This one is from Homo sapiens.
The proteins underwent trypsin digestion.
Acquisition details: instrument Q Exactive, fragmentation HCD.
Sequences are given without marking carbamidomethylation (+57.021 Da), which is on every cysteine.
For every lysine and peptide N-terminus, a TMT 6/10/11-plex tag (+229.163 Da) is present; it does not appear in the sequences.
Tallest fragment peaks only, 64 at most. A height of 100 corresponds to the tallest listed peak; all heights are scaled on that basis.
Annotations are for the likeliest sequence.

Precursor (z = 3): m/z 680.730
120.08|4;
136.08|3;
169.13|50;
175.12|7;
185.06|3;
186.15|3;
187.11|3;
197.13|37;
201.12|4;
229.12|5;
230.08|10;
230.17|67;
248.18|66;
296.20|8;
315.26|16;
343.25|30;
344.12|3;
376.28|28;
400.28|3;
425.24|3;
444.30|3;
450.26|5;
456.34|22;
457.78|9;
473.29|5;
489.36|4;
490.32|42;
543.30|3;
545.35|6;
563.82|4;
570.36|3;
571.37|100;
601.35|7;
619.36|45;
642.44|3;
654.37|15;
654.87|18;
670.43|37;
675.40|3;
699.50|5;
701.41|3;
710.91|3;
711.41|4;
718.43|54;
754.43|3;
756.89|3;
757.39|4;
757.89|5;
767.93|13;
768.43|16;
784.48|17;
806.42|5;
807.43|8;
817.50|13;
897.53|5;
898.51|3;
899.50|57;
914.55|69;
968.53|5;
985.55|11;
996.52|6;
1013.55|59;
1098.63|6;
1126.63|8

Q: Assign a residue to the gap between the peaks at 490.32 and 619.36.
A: That is a gap of 129.04, so it matches glutamate (E) (residue mass 129.04).

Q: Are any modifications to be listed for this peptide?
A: Modifications to report: none.

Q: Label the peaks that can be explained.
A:
m/z 169.13: internal PV-CO
m/z 197.13: internal PV
m/z 201.12: internal LD-CO
m/z 229.12: internal LD
m/z 230.08: internal ND
m/z 230.17: whole tag
m/z 296.20: internal PVV
m/z 315.26: a1
m/z 343.25: b1
m/z 344.12: internal NDN
m/z 376.28: y1
m/z 425.24: internal PVVE
m/z 456.34: b2
m/z 457.78: y6^2+
m/z 473.29: y2-NH3
m/z 490.32: y2
m/z 571.37: b3
m/z 601.35: y3-H2O
m/z 619.36: y3
m/z 642.44: a4
m/z 670.43: b4
m/z 701.41: y4-NH3
m/z 718.43: y4
m/z 784.48: b5
m/z 817.50: y5
m/z 897.53: y6-NH3
m/z 899.50: b6
m/z 914.55: y6
m/z 985.55: a7
m/z 996.52: b7-NH3
m/z 1013.55: b7
m/z 1098.63: a8
m/z 1126.63: b8

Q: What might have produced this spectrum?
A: ILDVNDNIPVVENK
Confidence in the match: firm
Could also be: n/a

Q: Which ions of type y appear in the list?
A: y1, y2, y3, y4, y5 and y6.

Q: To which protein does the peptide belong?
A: Desmoglein-2 (DSG2, Q14126), residues 262 to 275.